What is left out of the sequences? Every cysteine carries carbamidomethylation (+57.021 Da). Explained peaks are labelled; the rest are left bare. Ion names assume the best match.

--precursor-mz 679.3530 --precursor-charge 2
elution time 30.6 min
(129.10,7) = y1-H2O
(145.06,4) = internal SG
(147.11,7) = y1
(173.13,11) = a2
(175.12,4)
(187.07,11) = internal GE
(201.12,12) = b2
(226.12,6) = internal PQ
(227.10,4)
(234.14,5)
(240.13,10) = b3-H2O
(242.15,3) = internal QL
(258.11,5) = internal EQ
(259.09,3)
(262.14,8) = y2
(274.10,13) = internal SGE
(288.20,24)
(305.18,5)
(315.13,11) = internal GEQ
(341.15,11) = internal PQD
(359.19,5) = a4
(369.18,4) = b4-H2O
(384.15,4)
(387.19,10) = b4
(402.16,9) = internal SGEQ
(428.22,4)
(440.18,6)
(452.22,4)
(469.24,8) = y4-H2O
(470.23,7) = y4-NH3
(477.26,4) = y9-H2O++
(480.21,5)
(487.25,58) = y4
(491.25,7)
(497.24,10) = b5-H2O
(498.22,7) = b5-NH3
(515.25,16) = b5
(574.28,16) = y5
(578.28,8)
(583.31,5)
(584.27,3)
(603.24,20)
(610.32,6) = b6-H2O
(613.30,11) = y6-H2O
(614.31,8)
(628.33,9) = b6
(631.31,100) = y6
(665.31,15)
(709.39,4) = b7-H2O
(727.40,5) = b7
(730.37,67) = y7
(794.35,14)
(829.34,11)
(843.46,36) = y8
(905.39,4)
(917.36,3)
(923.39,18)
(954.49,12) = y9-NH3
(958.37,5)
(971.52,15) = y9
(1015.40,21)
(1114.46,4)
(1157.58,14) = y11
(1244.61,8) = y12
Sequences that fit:
1. LSGEQLVGSPQDK (confidence 99%)
Calculated mass: 1356.6885 Da | Error: +2.2 ppm | Explained intensity: 72% | Bonds covered: 10 of 12 | Protein match: DNA excision repair protein ERCC-6-like (ERCC6L, Q2NKX8) | Residues: 1180-1192 | Taxon: Homo sapiens

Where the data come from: Material from Homo sapiens was analysed. The data were collected using HCD fragmentation.